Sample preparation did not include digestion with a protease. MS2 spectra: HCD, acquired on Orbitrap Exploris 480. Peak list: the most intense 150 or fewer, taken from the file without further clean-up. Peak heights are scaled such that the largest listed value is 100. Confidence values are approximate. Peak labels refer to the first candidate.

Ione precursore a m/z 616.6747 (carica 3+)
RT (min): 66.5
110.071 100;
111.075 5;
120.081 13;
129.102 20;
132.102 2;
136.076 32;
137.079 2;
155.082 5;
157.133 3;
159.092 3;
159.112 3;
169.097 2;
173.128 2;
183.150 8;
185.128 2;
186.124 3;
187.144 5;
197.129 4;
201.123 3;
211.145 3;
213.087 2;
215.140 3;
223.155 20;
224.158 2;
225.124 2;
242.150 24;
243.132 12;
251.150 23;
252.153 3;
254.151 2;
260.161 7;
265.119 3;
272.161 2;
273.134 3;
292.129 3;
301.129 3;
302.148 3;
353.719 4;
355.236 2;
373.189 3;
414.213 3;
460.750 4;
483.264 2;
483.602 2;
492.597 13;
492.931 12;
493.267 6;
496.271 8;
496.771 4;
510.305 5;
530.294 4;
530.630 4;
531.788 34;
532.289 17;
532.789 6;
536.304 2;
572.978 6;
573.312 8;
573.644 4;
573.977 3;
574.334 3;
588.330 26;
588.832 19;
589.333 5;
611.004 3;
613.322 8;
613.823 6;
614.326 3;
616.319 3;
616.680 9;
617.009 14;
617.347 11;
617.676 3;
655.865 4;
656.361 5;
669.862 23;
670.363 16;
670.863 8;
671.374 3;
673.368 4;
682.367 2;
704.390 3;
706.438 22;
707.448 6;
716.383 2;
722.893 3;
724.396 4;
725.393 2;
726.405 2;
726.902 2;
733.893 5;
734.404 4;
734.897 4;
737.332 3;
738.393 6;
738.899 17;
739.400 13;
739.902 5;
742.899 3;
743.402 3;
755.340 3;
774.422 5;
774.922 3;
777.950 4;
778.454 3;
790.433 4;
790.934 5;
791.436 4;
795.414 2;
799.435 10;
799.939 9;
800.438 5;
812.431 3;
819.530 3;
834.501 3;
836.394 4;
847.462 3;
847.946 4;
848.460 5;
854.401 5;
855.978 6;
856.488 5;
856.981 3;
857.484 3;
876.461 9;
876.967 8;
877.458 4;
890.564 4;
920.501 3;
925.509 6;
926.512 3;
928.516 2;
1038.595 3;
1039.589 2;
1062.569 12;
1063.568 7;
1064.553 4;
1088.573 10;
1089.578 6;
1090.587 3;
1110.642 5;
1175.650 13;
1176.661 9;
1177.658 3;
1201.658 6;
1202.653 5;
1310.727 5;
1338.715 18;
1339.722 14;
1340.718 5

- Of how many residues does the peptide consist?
  16 residues long.

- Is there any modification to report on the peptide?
  Negative.

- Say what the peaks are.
  y1 +L = 132.102, y2 +Q = 260.161, y4 +HL = 510.305, y5 +Y = 673.368, y8 +AAI = 928.516, y13(2+) = 742.899, y14(2+) +I = 799.435, y15(2+) +L = 855.978, b2 +HL = 251.150, b8 = 920.501, b8(2+) = 460.750, b9(2+) +A = 496.271, b10 +A = 1062.569, b10(2+) = 531.788, b11 +I = 1175.650, b11(2+) = 588.330, b12 +Y = 1338.715, b12(2+) = 669.862, b13(2+) +H = 738.393, y2-H2O = 242.150, y2-NH3 = 243.132, y3-H2O = 355.236, y13-H2O(2+) = 733.893, y14-H2O(2+) = 790.433, y14-NH3(2+) = 790.934, y15-NH3(2+) = 847.462, b7-NH3 = 774.422, a2 = 223.155, a12 = 1310.727, precursor-NH3(3+) = 611.004, precursor(3+) = 616.680, internal IA-CO = 157.133, internal IA = 185.128, internal YH-CO = 273.134, internal YH = 301.129, internal IYH = 414.213, imm H = 110.071, imm Y = 136.076, imm H iso1 = 111.075, imm Y iso1 = 137.079, a2 iso1 = 224.158, b2 iso1 = 252.153, b9(2+) iso1 = 496.771, b10(2+) iso1 = 532.289, b10(2+) iso2 = 532.789, b11(2+) iso1 = 588.832, b11(2+) iso2 = 589.333, b12(2+) iso1 = 670.363, b12(2+) iso2 = 670.863, y13(2+) iso1 = 743.402, y14-NH3(2+) iso1 = 791.436, y14(2+) iso1 = 799.939, y14(2+) iso2 = 800.438, b10 iso1 = 1063.568, b11 iso1 = 1176.661, b11 iso2 = 1177.658, b12 iso1 = 1339.722, b12 iso2 = 1340.718

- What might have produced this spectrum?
  HLIAREAEAAIYHLQL 0.99

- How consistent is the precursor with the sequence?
  The mass error is -1.7 ppm, as the calculated m/z is 616.6757.

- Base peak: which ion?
  At m/z 110.071 the ion is imm H, which denotes the immonium ion of histidine.

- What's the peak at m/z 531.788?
  m/z 531.788: b10(2+), the first 10 residues (HLIAREAEAA), charge 2+.